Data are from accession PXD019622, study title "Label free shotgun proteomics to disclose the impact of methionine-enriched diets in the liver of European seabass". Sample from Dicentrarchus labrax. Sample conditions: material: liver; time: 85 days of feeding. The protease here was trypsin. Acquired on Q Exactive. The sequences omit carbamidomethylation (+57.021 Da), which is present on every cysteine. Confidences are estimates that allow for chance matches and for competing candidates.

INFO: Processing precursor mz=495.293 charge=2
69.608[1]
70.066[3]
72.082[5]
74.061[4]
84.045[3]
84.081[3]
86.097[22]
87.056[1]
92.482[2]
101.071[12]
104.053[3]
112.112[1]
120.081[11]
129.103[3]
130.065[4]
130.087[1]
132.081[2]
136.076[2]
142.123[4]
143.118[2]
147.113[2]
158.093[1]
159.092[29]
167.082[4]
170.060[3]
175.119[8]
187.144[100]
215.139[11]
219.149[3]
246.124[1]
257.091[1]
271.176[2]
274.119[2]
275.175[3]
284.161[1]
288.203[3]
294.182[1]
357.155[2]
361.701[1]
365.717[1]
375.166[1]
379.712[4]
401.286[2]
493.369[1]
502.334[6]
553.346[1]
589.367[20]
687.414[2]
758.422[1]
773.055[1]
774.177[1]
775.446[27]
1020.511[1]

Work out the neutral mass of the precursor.
It is 988.571 Da, since (m/z − 1.00728) × 2 gives that value.

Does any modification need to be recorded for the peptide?
No, none.

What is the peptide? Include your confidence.
TIWSTLLR
Confidence: 99%
Could also be: -

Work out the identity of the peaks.
- a1, 74.061
- L/I immonium, 86.097
- y1-NH3, 158.093
- W immonium, 159.092
- y1, 175.119
- a2, 187.144
- b2, 215.139
- internal-WS-CO, 246.124
- y2-NH3, 271.176
- internal-WS, 274.119
- y2, 288.203
- internal-WST-H2O, 357.155
- internal-WST, 375.166
- y6-NH3++, 379.712
- y3, 401.286
- y4, 502.334
- y5, 589.367
- y6-NH3, 758.422
- y6, 775.446

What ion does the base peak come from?
The ion observed at m/z 187.144 is a2. It represents the first 2 residues (TI), charge 1+, minus CO.

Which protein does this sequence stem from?
Lanosterol 14-alpha demethylase (A0A8P4K4J6), residues 464 to 471 (not unique: other genes encoding it, 3).

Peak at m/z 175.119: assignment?
That peak, m/z 175.119, is y1: the last residue (R), charge 1+.